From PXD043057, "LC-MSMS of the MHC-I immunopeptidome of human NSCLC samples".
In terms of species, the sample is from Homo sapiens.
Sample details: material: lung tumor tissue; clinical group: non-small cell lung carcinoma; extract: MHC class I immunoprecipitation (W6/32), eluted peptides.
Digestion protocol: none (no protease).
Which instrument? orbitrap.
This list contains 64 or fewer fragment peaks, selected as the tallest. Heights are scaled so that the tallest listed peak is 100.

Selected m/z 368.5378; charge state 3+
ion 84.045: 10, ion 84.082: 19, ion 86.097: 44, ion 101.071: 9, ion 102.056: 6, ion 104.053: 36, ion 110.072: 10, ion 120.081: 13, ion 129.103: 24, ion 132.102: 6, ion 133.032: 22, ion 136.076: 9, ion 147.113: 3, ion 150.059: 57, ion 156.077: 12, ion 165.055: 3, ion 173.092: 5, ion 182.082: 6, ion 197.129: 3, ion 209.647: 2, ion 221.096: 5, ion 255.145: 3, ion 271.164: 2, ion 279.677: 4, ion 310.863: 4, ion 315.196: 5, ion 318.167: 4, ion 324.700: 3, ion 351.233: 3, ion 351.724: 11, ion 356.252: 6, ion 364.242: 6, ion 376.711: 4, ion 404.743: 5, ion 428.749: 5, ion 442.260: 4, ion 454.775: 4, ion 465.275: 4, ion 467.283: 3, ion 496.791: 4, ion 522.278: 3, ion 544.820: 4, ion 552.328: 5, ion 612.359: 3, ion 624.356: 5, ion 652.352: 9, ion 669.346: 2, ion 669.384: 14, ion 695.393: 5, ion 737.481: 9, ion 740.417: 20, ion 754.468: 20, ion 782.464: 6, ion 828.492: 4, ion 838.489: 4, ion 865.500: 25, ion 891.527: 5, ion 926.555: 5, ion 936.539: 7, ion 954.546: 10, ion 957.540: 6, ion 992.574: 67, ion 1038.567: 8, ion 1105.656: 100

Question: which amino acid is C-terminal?
Methionine, M.

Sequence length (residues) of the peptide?
It has 9 residues.

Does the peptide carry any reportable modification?
No, there is none to report.

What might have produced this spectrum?
KRQQQLTAM (99%)

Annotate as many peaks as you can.
84.05 immonium Q-NH3, 84.08 immonium K-NH3, 86.10 immonium L/I, 101.07 immonium Q, 104.05 immonium M, 150.06 y1, 221.10 y2, 271.16 b4(2+), 442.26 b7(2+), 652.35 b5-NH3, 669.38 b5, 754.47 a6, 782.46 b6, 865.50 b7-H2O, 926.56 a8, 936.54 b8-H2O, 954.55 b8

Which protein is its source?
Myosin-11 (MYH11, P35749), residues 808 to 816 (shared; other genes: 1).

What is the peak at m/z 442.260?
m/z 442.260 is assigned as b7(2+), that is, the first 7 residues (KRQQQLT), charge 2+.

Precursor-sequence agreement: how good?
That is an error of -0.1 ppm, since the calculated m/z is 368.5378.